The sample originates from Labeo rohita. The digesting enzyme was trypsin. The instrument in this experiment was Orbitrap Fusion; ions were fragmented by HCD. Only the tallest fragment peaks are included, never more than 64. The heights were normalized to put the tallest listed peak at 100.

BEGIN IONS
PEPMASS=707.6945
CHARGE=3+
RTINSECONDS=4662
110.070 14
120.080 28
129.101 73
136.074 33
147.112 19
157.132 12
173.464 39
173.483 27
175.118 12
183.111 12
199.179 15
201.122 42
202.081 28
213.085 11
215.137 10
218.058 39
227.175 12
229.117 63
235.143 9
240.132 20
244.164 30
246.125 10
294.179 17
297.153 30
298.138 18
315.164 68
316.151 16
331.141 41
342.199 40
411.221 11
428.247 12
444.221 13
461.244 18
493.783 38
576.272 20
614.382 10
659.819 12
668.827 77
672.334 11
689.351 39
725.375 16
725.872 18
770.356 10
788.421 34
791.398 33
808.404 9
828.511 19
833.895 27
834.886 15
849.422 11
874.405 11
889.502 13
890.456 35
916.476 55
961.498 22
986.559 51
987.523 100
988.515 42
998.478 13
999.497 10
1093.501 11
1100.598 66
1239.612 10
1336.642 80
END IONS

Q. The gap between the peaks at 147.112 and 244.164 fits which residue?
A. The difference is 97.052, which corresponds to proline (P), residue mass 97.053.

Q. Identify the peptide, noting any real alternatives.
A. LDILGC[Carbamidomethyl]LPDYAVTC[Carbamidomethyl]SAKPK [0.99]

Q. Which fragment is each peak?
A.
129.10 y1-H2O
136.07 Imm-Y
147.11 y1
201.12 a2
229.12 b2
244.16 y2
331.14 internal LGC[Carbamidomethyl]
342.20 b3
444.22 internal ILGC[Carbamidomethyl]
659.82 y12-H2O++
668.83 y12++
672.33 b6
725.38 y13++
725.87 y13++ isotope
791.40 y7
833.90 y15++
961.50 y9
1336.64 y12
Apparently also in the isolation window: NSILAQVLDQSAR (2+, m/z 707.89): y1 175.12, b2 202.08, b3 315.16, b4 428.25, y4 461.24, y5 576.27, y6 689.35, y7 788.42, y8 916.48, y10 1100.60